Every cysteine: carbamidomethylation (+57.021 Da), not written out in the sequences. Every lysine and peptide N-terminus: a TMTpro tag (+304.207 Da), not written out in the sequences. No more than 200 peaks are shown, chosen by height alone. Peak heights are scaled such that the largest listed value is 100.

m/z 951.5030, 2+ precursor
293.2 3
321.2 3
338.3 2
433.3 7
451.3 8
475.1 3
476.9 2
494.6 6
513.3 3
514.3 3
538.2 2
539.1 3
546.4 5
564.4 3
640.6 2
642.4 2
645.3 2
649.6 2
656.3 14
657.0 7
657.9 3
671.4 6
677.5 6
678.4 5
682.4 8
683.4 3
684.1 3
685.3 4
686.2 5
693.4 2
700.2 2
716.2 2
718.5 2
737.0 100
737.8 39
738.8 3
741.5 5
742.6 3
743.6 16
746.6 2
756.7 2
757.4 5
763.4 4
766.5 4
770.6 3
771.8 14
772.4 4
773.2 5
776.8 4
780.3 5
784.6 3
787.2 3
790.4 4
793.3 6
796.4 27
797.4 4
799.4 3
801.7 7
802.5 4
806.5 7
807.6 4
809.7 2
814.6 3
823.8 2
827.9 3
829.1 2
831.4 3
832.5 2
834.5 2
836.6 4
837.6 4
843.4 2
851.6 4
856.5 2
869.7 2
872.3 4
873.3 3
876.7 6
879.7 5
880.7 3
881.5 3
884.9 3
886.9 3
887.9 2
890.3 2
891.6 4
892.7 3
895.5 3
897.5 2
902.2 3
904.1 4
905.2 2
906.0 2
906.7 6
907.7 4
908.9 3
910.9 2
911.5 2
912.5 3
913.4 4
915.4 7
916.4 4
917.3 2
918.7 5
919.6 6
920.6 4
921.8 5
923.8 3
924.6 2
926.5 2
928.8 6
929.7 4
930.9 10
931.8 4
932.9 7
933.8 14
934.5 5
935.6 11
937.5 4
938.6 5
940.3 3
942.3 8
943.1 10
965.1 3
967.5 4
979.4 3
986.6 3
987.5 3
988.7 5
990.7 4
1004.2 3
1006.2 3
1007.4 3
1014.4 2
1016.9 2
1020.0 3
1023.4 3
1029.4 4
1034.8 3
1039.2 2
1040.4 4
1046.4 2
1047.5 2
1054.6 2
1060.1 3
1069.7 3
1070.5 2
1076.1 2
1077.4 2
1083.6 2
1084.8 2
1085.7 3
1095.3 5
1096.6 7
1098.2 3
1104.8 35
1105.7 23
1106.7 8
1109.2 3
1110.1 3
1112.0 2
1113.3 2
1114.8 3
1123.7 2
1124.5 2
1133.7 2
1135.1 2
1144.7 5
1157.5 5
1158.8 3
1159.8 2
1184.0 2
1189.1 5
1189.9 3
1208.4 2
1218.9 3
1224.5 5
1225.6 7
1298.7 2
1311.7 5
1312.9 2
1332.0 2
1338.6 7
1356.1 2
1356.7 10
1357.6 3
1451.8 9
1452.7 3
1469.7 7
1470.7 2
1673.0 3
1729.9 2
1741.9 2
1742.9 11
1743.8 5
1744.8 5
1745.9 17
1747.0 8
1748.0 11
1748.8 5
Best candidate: QIMEECENLK
Probability correct: 90%
Next best: none
Chemical formula: C68[13C]14H138N16[15N]4O26S2; Calculated mass: 1900.9884 Da; Error: +1.6 ppm; Matched intensity: 9%; Cleavages seen: 8 of 9; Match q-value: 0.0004; Protein's organism: Homo sapiens; Neutral mass: 1900.991 Da; Order not shown by the fragments: C6-E7
Labelled peaks:
y1: 451.3
y2: 564.4
b3: 677.5
b4: 806.5
b5: 935.6
precursor-18^2: 942.3
y5: 967.5
y6: 1096.6
b7: 1224.5
y8: 1356.7
y8 isotope: 1357.6
b9: 1451.8
y9: 1469.7
y9 isotope: 1470.7

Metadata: The sample comes from Homo sapiens. Recorded for this sample: strain: HEK293A; material: cells; extract: streptavidin pulldown of biotinylated proteins; multiplexed conditions: Galphaq(Q209L)-TurboID, Galphaq(wild type)-TurboID, TurboID-CaaX control. Peptides were generated by digestion with trypsin. For these measurements the instrument was Orbitrap Fusion and fragmentation was done by CID. The fragment scans are low resolution (about ±0.5 m/z).